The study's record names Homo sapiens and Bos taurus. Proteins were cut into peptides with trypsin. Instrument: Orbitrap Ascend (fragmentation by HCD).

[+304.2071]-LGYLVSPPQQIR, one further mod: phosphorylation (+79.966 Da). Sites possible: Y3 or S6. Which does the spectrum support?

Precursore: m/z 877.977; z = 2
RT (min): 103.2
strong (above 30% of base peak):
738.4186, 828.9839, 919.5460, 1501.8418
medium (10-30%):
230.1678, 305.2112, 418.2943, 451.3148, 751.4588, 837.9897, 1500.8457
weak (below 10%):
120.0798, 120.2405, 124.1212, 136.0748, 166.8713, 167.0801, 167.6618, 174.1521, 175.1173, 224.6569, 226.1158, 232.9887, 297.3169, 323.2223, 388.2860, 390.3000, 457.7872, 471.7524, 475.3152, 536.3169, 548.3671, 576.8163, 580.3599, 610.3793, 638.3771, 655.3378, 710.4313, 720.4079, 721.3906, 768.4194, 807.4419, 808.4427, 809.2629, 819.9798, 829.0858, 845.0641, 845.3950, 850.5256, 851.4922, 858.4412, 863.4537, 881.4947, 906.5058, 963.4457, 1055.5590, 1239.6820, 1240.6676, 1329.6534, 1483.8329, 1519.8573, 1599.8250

On the basis of b(3) at 638.3771, b(4) at 751.4588 and b(5) at 850.5256, the site that fits is S6, not Y3. [+304.2071]-LGYLVS[+79.9663]PPQQIR, with S6 as the site.

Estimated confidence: 99%
Ions assigned: 136.07 is Y immonium, 175.12 is y(1), 226.12 is PQ internal, 305.21 is tag ion, 390.30 is a(1), 418.29 is b(1), 475.32 is b(2), 610.38 is a(3), 638.38 is b(3), 721.39 is y(6)-NH3, 738.42 is y(6), 751.46 is b(4), 807.44 is y(7)-H3PO4, 828.98 is prec-H3PO4++, 850.53 is b(5), 906.51 is y(8)-H3PO4, 919.55 is b(6)-H3PO4, 1239.68 is y(11)-H3PO4